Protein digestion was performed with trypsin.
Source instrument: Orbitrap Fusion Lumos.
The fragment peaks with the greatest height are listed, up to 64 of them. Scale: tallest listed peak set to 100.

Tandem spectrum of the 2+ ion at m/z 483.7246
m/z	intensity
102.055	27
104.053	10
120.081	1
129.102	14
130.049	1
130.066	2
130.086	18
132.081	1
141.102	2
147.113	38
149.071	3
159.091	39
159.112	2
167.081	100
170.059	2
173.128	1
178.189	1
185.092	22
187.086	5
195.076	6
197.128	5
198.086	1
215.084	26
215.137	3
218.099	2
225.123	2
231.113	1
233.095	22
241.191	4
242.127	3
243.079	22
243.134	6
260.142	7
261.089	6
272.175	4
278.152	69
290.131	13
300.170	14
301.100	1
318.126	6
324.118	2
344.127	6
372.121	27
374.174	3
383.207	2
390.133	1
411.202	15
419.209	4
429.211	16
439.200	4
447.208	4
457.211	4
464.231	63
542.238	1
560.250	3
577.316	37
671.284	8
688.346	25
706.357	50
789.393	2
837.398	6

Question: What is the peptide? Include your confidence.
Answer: EMELWMK
Estimated confidence: 99%
Next best: none close

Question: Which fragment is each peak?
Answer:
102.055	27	a1
104.053	10	immonium M
120.081	1	unknown
129.102	14	y1-H2O
130.049	1	unknown
130.066	2	unknown
130.086	18	y1-NH3
132.081	1	unknown
141.102	2	unknown
147.113	38	y1
149.071	3	unknown
159.091	39	immonium W
159.112	2	unknown
167.081	100	unknown
170.059	2	unknown
173.128	1	unknown
178.189	1	unknown
185.092	22	unknown
187.086	5	unknown
195.076	6	unknown
197.128	5	unknown
198.086	1	unknown
215.084	26	unknown
215.137	3	int. EL-CO
218.099	2	unknown
225.123	2	int. EL-H2O
231.113	1	unknown
233.095	22	a2
241.191	4	unknown
242.127	3	unknown
243.079	22	b2-H2O
243.134	6	int. EL
260.142	7	y2-H2O
261.089	6	b2
272.175	4	int. LW-CO
278.152	69	y2
290.131	13	int. WM-CO
300.170	14	int. LW
301.100	1	unknown
318.126	6	int. WM
324.118	2	unknown
344.127	6	unknown
372.121	27	b3-H2O
374.174	3	int. MEL
383.207	2	unknown
390.133	1	b3
411.202	15	int. ELW-H2O
419.209	4	unknown
429.211	16	int. ELW
439.200	4	unknown
447.208	4	y3-NH3
457.211	4	unknown
464.231	63	y3
542.238	1	unknown
560.250	3	int. MELW
577.316	37	y4
671.284	8	b5-H2O
688.346	25	y5-H2O
706.357	50	y5
789.393	2	unknown
837.398	6	y6